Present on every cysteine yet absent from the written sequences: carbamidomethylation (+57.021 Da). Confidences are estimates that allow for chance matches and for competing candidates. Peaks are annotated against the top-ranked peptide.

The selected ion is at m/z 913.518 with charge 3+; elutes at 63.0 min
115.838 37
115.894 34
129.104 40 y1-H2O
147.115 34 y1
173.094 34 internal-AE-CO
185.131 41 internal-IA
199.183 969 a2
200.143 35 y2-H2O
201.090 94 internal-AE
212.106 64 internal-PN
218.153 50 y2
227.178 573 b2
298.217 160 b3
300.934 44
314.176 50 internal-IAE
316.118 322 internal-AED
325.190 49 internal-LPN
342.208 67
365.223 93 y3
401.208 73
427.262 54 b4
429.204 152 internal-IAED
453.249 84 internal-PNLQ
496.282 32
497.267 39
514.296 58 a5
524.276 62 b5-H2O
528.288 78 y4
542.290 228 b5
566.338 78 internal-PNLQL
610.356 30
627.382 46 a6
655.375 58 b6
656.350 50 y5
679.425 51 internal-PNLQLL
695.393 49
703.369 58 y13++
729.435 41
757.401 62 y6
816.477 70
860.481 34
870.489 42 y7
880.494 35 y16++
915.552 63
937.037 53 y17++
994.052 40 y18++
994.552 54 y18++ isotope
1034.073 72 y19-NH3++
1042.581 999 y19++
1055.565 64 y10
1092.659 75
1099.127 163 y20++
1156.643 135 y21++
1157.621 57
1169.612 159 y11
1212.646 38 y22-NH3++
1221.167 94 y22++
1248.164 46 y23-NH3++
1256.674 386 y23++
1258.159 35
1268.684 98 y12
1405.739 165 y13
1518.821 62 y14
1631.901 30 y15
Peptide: LIAEDLPNLQLLHVNGGALTQYFAK
Probability: 99%
Other contenders: none in contention
Mods: none; Formula: C126H200N32O36; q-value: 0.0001; From protein: tRNA (guanine-N(7)-)-methyltransferase (trmB, A0A2R7ZZ66); Residues: 82-106; Organism: Carnobacterium divergens; Stretches of unproven order: G16-A18

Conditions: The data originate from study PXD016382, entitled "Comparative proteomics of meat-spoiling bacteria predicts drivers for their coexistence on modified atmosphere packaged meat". Sample details: material: bacterial cells; medium: meat simulation medium; time: exponential growth phase. Digestion protease: trypsin. Spectra were recorded on Q Exactive HF-X using HCD fragmentation.